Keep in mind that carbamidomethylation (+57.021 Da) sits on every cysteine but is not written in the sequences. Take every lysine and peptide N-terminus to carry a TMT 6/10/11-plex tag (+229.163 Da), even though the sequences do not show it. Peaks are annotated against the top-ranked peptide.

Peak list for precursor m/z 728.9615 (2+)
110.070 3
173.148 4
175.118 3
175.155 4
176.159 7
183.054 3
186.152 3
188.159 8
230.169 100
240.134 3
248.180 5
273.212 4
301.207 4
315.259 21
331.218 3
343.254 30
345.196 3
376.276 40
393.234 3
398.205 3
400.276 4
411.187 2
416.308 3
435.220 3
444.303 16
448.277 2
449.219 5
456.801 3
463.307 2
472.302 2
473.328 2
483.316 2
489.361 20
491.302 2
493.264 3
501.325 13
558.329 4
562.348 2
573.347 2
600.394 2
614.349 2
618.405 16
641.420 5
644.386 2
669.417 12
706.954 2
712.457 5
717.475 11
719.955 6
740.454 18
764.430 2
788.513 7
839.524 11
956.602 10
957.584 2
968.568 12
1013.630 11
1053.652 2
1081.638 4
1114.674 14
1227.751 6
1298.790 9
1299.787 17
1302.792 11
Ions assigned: 230.169 intact tag, 240.134 internal-PAA, 315.259 a(1), 343.254 b(1), 376.276 y(1), 416.308 a(2), 444.303 b(2), 473.328 a(3), 483.316 b(3)-18, 489.361 y(2), 501.325 b(3), 600.394 y(3)-18, 618.405 y(3), 641.420 a(5), 669.417 b(5), 712.457 a(6), 717.475 y(4), 719.955 prec-18^2+, 740.454 b(6), 788.513 y(5), 839.524 b(7), 956.602 y(7), 968.568 b(8), 1013.630 y(8), 1053.652 a(9), 1081.638 b(9), 1114.674 y(9)
Peptide candidates: {"LTGPAAVELK": "high"}
Modifications: only the fixed ones
Molecular formula: C61[13C]8H119N13[15N]2O18
Precursor error: +1.2 ppm
Matched intensity: 72%
Bond coverage: 8 of 9
Observed mass: 1455.908 Da
Order not fixed by the main ion series: P4-A5

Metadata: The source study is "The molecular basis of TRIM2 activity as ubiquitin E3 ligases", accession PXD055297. The study covers Homo sapiens and Mus musculus. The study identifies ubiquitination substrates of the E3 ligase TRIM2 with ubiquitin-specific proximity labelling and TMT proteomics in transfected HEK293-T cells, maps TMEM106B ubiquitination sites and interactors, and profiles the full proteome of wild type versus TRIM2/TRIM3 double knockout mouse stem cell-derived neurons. Experimental condition: method: TMT isobaric labelling, high pH reversed-phase fractionation, nanoLC-MS/MS DDA; fraction: fraction 3. The protease here was trypsin. Frag. method: HCD.